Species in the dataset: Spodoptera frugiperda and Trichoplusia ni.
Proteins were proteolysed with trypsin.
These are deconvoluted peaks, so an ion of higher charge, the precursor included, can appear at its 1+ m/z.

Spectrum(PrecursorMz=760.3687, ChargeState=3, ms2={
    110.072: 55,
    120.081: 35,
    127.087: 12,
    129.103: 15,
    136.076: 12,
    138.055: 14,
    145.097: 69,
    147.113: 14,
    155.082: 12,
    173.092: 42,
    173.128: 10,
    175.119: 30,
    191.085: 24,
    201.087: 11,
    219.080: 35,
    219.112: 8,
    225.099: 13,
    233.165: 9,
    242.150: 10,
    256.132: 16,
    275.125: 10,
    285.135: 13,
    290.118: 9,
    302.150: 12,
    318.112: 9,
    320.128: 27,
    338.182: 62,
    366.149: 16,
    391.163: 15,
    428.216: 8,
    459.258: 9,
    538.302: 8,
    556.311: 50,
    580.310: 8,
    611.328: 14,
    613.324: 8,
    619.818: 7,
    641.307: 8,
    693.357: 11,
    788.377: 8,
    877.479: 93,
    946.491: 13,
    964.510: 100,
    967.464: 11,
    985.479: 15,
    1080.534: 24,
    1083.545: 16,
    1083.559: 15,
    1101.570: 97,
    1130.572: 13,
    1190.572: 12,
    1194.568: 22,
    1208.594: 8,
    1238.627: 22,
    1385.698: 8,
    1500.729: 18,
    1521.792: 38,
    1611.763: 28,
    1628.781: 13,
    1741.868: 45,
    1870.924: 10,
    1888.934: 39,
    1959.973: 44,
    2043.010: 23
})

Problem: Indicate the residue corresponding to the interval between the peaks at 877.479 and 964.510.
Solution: That is a gap of 87.031, so it matches serine (S) (residue mass 87.032).

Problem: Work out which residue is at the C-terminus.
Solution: Residue: arginine (R).

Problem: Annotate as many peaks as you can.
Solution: 175.119 -> y1+ | 338.182 -> y2+ | 580.310 -> y4+ | 877.479 -> y7+ | 964.510 -> y8+ | 1101.570 -> y9+ | 1238.627 -> y10+ | 619.818 -> y10++ | 1385.698 -> y11+ | 693.357 -> y11++ | 1500.729 -> y12+ | 1628.781 -> y13+ | 1741.868 -> y14+ | 1888.934 -> y15+ | 1959.973 -> y16+ | 173.092 -> b2+ | 320.128 -> b3+ | 391.163 -> b4+ | 1083.559 -> y9-H2O+ | 1611.763 -> y13-NH3+ | 1870.924 -> y15-H2O+ | 2043.010 -> y17-CH4SO+ | 155.082 -> b2-H2O+ | 145.097 -> a2+ | 191.085 -> int(AM(+15.99)-CO) | 219.080 -> int(AM(+15.99)) | 219.112 -> int(AF) | 225.099 -> int(HS) | 242.150 -> int(LQ) | 275.125 -> int(HH) | 285.135 -> int(FH) | 290.118 -> int(AM(+15.99)A) | 366.149 -> int(M(+15.99)AF) | 110.072 -> immonium H | 120.081 -> immonium F | 136.076 -> immonium Y

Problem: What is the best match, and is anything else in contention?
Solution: TAM(+15.99)AFLQDFHHSPSILEYR
Conf.: firm
Next best: none in contention

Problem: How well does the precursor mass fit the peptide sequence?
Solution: A theoretical m/z of 760.3686 puts the error at +0.1 ppm.

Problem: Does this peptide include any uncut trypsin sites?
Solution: None were missed.

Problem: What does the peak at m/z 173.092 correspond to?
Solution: The peak at m/z 173.092 is b2+: the first 2 residues (TA), charge 1+.